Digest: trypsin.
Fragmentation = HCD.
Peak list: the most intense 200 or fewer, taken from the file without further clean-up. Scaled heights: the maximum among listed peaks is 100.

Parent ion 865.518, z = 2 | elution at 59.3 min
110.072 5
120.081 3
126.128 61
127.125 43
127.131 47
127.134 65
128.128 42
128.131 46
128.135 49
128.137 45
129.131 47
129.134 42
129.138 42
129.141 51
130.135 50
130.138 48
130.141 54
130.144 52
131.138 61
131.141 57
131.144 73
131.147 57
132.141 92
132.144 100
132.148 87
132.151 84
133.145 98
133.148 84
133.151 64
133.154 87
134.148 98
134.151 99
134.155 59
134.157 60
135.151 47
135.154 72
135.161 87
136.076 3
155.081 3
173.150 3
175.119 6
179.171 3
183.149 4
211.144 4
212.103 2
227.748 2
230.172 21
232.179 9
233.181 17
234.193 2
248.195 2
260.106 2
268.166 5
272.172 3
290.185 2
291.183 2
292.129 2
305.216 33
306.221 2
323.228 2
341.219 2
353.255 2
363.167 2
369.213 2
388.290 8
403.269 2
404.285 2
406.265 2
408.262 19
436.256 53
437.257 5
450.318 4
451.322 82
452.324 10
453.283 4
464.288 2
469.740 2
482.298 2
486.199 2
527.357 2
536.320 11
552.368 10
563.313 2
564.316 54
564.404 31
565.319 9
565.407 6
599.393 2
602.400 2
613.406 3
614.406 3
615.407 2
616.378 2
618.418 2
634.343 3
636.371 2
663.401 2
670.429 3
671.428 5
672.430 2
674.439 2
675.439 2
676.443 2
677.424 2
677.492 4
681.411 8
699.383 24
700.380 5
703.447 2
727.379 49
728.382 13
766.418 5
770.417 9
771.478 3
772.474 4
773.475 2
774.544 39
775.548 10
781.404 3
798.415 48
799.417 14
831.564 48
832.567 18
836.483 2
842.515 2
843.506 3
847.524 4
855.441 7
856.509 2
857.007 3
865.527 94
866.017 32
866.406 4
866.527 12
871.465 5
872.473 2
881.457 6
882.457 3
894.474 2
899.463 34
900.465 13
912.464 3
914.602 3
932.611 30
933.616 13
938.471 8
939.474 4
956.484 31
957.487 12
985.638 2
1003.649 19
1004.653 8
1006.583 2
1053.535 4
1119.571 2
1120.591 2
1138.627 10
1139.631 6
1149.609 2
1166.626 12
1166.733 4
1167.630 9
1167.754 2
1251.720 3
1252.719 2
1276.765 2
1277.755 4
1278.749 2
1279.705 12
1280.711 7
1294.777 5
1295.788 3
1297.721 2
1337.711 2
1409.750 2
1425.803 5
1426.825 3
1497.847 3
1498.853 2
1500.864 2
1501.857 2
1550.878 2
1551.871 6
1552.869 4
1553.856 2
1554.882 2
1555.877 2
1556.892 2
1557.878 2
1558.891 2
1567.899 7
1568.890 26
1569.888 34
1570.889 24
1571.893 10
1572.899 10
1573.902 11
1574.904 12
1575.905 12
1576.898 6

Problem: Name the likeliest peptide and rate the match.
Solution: {"[TMTpro]-MQYATGPLLK[TMTpro]": 0.90}

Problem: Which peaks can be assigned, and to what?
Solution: 132.144: reporter, 134.151: reporter, 133.145: reporter, 134.148: reporter, 132.141: reporter, 133.154: reporter, 135.161: reporter, 132.148: reporter, 133.148: reporter, 132.151: reporter, 451.322: y1, 131.144: reporter, 135.154: reporter, 127.134: reporter, 133.151: reporter, 126.128: reporter, 131.138: reporter, 134.157: reporter, 134.155: reporter, 131.141: reporter, 131.147: reporter, 130.141: reporter, 564.316: b2, 436.256: b1, 130.144: reporter, 129.141: reporter, 130.135: reporter, 727.379: b3, 128.135: reporter, 130.138: reporter, 798.415: b4, 831.564: y5, 129.131: reporter, 127.131: reporter, 135.151: reporter, 128.131: reporter, 128.137: reporter, 127.125: reporter, 129.134: reporter, 129.138: reporter, 128.128: reporter, 774.544: y4, 899.463: b5, 305.216: intact tag, 956.484: b6, 564.404: y2, 932.611: y6, 699.383: a3, 408.262: a1, 1003.649: y7, 832.567: y5 13C, 799.417: b4 13C, 728.382: b3 13C, 933.616: y6 13C, 900.465: b5 13C, 1166.626: b8, 1279.705: b9, 957.487: b6 13C, 536.320: a2, 452.324: y1 13C, 775.548: y4 13C, 1138.627: a8, 770.417: a4, 565.319: b2 13C, 1167.630: b8 13C, 1004.653: y7 13C, 938.471: b6-H2O, 1280.711: b9 13C, 565.407: y2 13C, 881.457: b5-H2O, 1139.631: a8 13C, 871.465: a5, 1294.777: y9, 268.166: internal-GPL, 437.257: b1 13C, 700.380: a3 13C, 1053.535: b7, 183.149: internal-PL-CO, 1277.755: y9-NH3, 677.492: y3, 211.144: internal-PL, 939.474: b6-H2O 13C, 1251.720: a9, 136.076: Imm-Y, 914.602: y6-H2O, 1295.788: y9 13C, 857.007: precursor-NH3++, 882.457: b5-H2O 13C, 155.081: internal-GP, 1278.749: y9-NH3 13C, 369.213: internal-TGPL, 1252.719: a9 13C, 306.221: intact tag 13C, 856.509: precursor-H2O++, 872.473: a5 13C, 985.638: y7-H2O, 363.167: internal-QYA, 1276.765: y9-H2O, 292.129: internal-QY

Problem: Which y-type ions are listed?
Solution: y1, y2, y3, y4, y5, y6, y7 and y9.

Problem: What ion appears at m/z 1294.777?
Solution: The peak at m/z 1294.777 is the ion y9, which here means the last 9 residues (QYATGPLLK), charge 1+.

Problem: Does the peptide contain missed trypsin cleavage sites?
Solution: No missed cleavages.